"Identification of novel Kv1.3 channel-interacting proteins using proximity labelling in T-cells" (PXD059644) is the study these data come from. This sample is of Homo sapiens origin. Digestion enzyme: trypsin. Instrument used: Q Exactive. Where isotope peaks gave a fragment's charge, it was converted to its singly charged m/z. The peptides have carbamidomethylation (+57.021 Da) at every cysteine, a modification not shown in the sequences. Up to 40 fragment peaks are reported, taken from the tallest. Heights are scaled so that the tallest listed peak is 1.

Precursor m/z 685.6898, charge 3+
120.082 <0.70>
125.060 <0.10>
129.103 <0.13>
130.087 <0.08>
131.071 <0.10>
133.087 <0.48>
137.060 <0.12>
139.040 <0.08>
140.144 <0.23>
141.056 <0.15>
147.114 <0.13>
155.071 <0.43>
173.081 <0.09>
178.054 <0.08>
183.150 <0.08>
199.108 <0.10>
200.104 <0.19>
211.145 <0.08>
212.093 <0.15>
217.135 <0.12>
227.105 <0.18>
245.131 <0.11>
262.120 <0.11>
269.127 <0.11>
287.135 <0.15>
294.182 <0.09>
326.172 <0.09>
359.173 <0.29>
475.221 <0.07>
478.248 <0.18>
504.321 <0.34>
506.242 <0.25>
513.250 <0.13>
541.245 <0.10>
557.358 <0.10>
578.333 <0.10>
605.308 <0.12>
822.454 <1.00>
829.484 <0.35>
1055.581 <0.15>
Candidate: AQSLTTGQEGFIPFNFVAK
Match confidence: 90%
PTMs: none
Formula: C95H143N23O28
Calculated mass: 2054.0473 Da
Precursor error: +0.1 ppm
Backbone bonds with an ion: 5 of 18
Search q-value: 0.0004
From protein: Tyrosine-protein kinase Lck (LCK, P06239)
Position in protein: 100-118
Order not fixed by the main ion series: A1-Q2, L4-I12, P13-F14, N15-A18
Peak labels: y1+ at 147.114 | y5+ at 578.333 | y7+ at 822.454 | b2+ at 200.104 | b3+ at 287.135 | y1-H2O+ at 129.103 | y1-NH3+ at 130.087 | b3-H2O+ at 269.127 | internal-PFN at 359.173 | internal-PFNF at 506.242 | internal-PFNFV at 605.308 | imm F at 120.082